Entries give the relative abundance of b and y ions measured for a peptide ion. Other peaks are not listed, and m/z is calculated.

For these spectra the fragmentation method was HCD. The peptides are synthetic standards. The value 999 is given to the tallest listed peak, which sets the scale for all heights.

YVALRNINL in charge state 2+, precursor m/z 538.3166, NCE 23
132.102 30 y1+
246.145 150 y2+
263.139 390 b2+
334.176 80 b3+
407.251 20 y7++
415.748 30 b7++
447.260 10 b4+
456.785 10 y8++
472.769 110 b8++
473.272 170 y4+
603.361 20 b5+
629.373 80 y5+
717.404 30 b6+
742.457 130 y6+
813.494 999 y7+
830.488 250 b7+
912.562 60 y8+
944.531 80 b8+

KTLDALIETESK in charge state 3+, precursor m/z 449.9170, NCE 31
147.113 160 y1+
230.150 30 b2+
232.621 10 y4++
234.145 559 y2+
343.234 50 b3+
353.685 60 y6++
363.187 110 y3+
458.261 180 b4+
464.235 509 y4+
493.282 30 b9++
529.298 739 b5+
593.278 999 y5+
642.382 909 b6+
706.362 519 y6+
755.466 80 b7+

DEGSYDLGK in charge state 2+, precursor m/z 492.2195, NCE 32
147.113 90 y1+
204.134 290 y2+
245.077 460 b2+
302.098 70 b3+
317.218 310 y3+
389.130 20 b4+
432.245 210 y4+
595.309 200 y5+
682.341 150 y6+
739.362 999 y7+

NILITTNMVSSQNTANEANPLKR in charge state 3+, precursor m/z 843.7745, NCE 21
175.119 31 y1+
228.134 587 b2+
341.218 618 b3+
454.302 227 b4+
513.351 21 y4+
555.350 62 b5+
656.398 10 b6+
678.355 10 y12++
721.871 51 y13++
765.387 155 y14++
814.921 134 y15++
880.441 103 y16++
901.481 31 b8+
937.463 185 y17++
987.987 288 y18++
1038.511 999 y19++
1095.053 700 y20++
1151.595 793 y21++

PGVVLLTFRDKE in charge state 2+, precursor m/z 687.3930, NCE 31
148.060 410 y1+
155.081 559 b2+
254.150 999 b3+
276.155 140 y2+
353.218 639 b4+
391.182 40 y3+
454.745 30 y7++
466.302 400 b5+
511.287 70 y8++
547.283 170 y4+
560.822 100 y9++
579.386 110 b6+
610.356 50 y10++
613.866 190 b11++
638.867 100 y11++
694.352 220 y5+
795.400 639 y6+
908.484 829 y7+
1021.568 799 y8+
1098.631 80 b10+
1120.636 380 y9+
1219.704 40 y10+
1276.726 100 y11+

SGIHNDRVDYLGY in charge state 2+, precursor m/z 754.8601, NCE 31
145.061 10 b2+
182.081 210 y1+
239.103 250 y2+
258.145 30 b3+
352.187 50 y3+
390.691 30 b7++
395.204 120 b4+
440.225 30 b8++
497.739 999 b9++
509.247 40 b5+
515.250 20 y4+
579.270 839 b10++
624.274 30 b6+
626.291 330 y10++
635.812 320 b11++
664.323 240 b12++
682.833 20 y11++
711.344 20 y12++
780.375 30 b7+
879.443 20 b8+
885.446 50 y7+
994.470 220 b9+
1000.473 60 y8+
1114.516 250 y9+
1157.533 170 b10+
1251.575 120 y10+
1270.617 60 b11+
1327.639 50 b12+

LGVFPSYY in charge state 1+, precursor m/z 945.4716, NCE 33
171.113 50 b2+
182.081 80 y1+
270.181 400 b3+
345.145 589 y2+
417.250 60 b4+
432.177 100 y3+
514.302 20 b5+
529.229 999 y4+
676.298 240 y5+
764.398 20 b7+

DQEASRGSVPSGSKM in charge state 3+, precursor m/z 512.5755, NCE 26
150.058 20 y1+
244.093 290 b2+
278.153 20 y2+
303.649 779 y6++
353.184 20 y7++
373.135 70 b3+
416.183 110 b8++
422.207 30 y4+
444.173 10 b4+
465.717 40 b9++
503.261 20 y10++
509.239 80 y5+
546.777 110 y11++
582.296 360 y12++
606.292 609 y6+
646.817 999 y13++
705.360 10 y7+
831.359 110 b8+
930.428 240 b9+

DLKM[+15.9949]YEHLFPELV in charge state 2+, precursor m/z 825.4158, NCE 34
118.086 90 y1+
229.118 90 b2+
231.170 420 y2+
357.213 70 b3+
360.213 50 y3+
457.266 999 y4+
467.210 380 b7++
504.249 60 b4+
523.752 260 b8++
597.287 300 b9++
604.334 190 y5+
645.813 80 b10++
667.312 40 b5+
710.334 450 b11++
711.360 50 y11++
766.876 120 b12++
796.355 60 b6+
854.477 50 y7+
933.413 130 b7+
983.520 60 y8+
1046.498 230 b8+
1146.583 30 y9+
1193.566 470 b9+
1293.618 50 y10+
1419.661 40 b11+

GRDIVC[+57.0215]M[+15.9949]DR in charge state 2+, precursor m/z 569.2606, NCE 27
175.119 976 y1+
214.130 267 b2+
329.157 267 b3+
442.241 116 b4+
540.750 163 y8++
541.309 395 b5+
597.212 256 y4+
696.280 186 y5+
701.340 128 b6+
809.364 337 y6+
924.391 372 y7+
963.402 999 b8+

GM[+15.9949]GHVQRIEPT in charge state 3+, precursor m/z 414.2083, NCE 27
120.066 60 y1+
205.064 60 b2+
217.118 440 y2+
372.206 20 y6++
391.690 190 b7++
399.145 50 b4+
448.232 120 b8++
459.245 70 y4+
490.270 20 y8++
498.213 20 b5+
512.753 999 b9++
518.780 150 y9++
561.280 50 b10++
592.298 20 y10++
615.346 20 y5+
743.405 40 y6+
842.473 40 y7+

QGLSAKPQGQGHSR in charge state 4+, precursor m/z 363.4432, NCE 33
175.119 220 y1+
186.087 100 b2+
200.109 160 y3++
228.619 90 y4++
262.151 519 y2+
289.479 170 y8+++
292.649 40 y5++
321.159 120 y6++
332.177 90 y9+++
384.867 180 y11+++
385.189 160 y7++
399.210 200 y3+
433.715 999 y8++
456.231 529 y4+
457.241 80 b5+
497.762 220 y9++
498.267 110 b10++
533.281 50 y10++
576.797 80 y11++
584.290 120 y5+
641.311 919 y6+
769.370 450 y7+
866.423 549 y8+